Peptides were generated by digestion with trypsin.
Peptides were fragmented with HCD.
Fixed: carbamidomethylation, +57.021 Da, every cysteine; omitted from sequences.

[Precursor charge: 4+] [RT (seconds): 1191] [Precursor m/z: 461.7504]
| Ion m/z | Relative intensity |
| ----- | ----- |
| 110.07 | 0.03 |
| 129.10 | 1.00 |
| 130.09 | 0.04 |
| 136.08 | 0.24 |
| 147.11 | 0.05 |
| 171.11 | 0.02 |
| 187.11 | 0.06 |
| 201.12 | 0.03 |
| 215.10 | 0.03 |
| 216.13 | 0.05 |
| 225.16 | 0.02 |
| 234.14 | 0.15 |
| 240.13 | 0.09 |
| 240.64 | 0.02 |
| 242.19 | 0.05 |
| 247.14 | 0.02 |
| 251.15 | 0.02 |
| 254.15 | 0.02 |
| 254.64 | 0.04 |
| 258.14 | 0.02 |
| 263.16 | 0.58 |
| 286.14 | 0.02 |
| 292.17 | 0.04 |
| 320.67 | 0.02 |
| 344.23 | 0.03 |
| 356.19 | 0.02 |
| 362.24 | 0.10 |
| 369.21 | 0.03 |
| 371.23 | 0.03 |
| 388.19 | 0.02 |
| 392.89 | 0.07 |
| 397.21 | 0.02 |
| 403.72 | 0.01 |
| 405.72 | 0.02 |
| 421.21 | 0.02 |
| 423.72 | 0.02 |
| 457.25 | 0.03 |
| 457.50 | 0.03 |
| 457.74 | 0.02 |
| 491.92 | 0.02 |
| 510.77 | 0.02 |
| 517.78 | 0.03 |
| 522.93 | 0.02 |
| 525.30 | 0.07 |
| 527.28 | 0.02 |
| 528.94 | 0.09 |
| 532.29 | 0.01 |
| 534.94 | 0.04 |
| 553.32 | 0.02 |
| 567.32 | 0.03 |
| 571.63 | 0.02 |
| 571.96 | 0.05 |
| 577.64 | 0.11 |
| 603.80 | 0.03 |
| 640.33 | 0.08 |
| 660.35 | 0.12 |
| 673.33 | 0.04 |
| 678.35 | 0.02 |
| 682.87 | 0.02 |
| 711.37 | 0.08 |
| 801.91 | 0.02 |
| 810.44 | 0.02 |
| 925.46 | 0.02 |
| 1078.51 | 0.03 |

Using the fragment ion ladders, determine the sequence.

The uncharged mass of the precursor at m/z 461.7504 (4+) is 1842.972 Da.

y ladder from the C-terminus, baseline water + proton = 19.018:
y1 147.11: +128.09 = K
y2 234.14: +87.03 = S
y3 362.24: +128.10 = K
y4 525.30: +163.06 = Y
y5 640.33: +115.03 = D
y6 711.37: +71.04 = A
y7 810.44: +99.07 = V
y8 925.46: +115.02 = D
From the final y ion to the whole peptide (MH+): 918.52 = a gap (residues unknown)

The b series goes from the N-terminus, and its starting value is a proton (1.007):
b2 242.19: +241.18 = possibly K + L/I
b3 371.23: +129.04 = E

b 371.23 plus y 925.46 differs from the neutral mass plus two protons by 548.30 = a gap (residues unknown)

These steps get as far as <gap 241.18>E<gap 548.30>DVADYKSK, leaving the gaps open.

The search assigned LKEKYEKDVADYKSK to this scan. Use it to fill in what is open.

241.18 Da is LK, whose residues add up to 241.179.
548.30 Da is KYEK, whose residues add up to 548.296.
Its calculated mass is 1842.973 Da, and the precursor gives 1842.972.

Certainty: near certain, 99%
Identified fragments:
147.11 y1
234.14 y2
362.24 y3
525.30 y4
263.16 y4^2
640.33 y5
320.67 y5^2
711.37 y6
356.19 y6^2
810.44 y7
405.72 y7^2
925.46 y8
527.28 y9^2
673.33 y11^2
491.92 y12^3
801.91 y13^2
534.94 y13^3
577.64 y14^3
242.19 b2
371.23 b3
517.78 b8^2
567.32 b9^2
660.35 b11^2
129.10 y1-18
130.09 y1-17
216.13 y2-18
344.23 y3-18
254.15 y4-18^2
254.64 y4-17^2
397.21 y7-17^2
225.16 b2-17
457.25 prec-18^4
457.50 prec-17^4
171.11 int VA
187.11 int DV-28
215.10 int DV
240.13 int KE-18
258.14 int KE
286.14 int DVA
292.17 int KY
421.21 int EKY
136.08 Y immonium